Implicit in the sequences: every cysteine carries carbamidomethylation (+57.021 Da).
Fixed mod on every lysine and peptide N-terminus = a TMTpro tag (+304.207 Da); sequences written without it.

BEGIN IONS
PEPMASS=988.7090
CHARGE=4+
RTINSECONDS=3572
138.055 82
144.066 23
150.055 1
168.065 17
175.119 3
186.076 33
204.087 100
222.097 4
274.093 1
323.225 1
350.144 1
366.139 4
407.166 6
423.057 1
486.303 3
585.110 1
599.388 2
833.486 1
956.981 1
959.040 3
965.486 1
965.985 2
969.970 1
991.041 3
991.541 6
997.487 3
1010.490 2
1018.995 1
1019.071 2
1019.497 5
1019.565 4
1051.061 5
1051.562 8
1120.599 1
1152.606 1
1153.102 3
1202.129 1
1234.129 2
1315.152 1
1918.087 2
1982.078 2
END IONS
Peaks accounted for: nothing assigned
Candidate peptides: unknown
Neutral mass: 3950.807 Da

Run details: The biological material was derived from Homo sapiens. Recorded for this sample: material: aortic valve leaflet; extract: guanidine HCl extract, glycopeptide enriched (HILIC-Z); multiplexed groups: control valve, noncalcified and calcified regions of diseased valve, pooled reference. Protein cleavage by trypsin. Fragmentation: HCD; instrument: Orbitrap Ascend.